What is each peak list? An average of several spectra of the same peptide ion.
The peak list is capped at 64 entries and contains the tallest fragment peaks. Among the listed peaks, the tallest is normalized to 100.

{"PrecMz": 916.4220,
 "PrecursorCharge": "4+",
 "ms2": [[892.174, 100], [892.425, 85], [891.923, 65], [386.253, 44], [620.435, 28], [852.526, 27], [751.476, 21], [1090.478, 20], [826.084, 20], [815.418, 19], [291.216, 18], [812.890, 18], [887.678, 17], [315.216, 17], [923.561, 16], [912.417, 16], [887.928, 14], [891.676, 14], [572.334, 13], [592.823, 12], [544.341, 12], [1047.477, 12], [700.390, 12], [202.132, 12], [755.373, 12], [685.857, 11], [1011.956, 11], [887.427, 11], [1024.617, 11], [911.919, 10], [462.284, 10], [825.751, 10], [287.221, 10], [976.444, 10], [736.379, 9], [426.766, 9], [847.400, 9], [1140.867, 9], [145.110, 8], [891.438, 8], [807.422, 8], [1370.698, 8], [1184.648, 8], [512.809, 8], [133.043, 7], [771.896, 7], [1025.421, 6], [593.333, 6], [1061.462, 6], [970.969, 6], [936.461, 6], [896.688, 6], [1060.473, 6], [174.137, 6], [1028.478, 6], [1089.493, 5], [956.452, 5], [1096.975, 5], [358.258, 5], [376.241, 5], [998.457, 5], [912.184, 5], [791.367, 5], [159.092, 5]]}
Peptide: [+144.1021]-GLAWQDC[+57.0215]DFK[+144.1021]DS[+79.9663]EEAATGEC[+57.0215]TATMGK[+144.1021]K[+144.1021]
Estimated confidence: very high
Modified residues: an iTRAQ 4-plex tag on the N-terminus, carbamidomethylation on C7, an iTRAQ 4-plex tag on K10, phosphorylation on S12, carbamidomethylation on C20, an iTRAQ 4-plex tag on K26 and an iTRAQ 4-plex tag on K27; Intensity explained: 82%; Bond coverage: 21 of 26; Stretches of unproven order: C7-D8, F9-K10, G18-E19, G25-K26
Marked peaks:
291.216 → y_1
620.435 → y_3
751.476 → y_4
376.241 → y_4++
852.526 → y_5
426.766 → y_5++
923.561 → y_6
462.284 → y_6++
1024.617 → y_7
512.809 → y_7++
1184.648 → y_8
592.823 → y_8++
1370.698 → y_10
685.857 → y_10++
736.379 → y_11++
771.896 → y_12++
807.422 → y_13++
936.461 → y_15++
202.132 → b_1
315.216 → b_2
386.253 → b_3
572.334 → b_4
700.390 → b_5
815.418 → b_6
1090.478 → b_8
755.373 → b_10++
812.890 → b_11++
970.969 → y_16-H3PO4++
1028.478 → y_17-H3PO4++
847.400 → b_12-H3PO4++
976.444 → b_14-H3PO4++
1011.956 → b_15-H3PO4++
1047.477 → b_16-H3PO4++
174.137 → a_1
287.221 → a_2
358.258 → a_3
544.341 → a_4
891.923 → precursor-H3PO4++++
911.919 → precursor-H2O++++
133.043 → immonium C(cam)
159.092 → immonium W
145.110 → intact tag
593.333 → y_8++ M+1
892.174 → precursor-H3PO4++++ M+1
892.425 → precursor-H3PO4++++ M+2
912.184 → precursor-H2O++++ M+1

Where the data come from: Material from Mus musculus was analysed. Tandem mass spectra were obtained by HCD.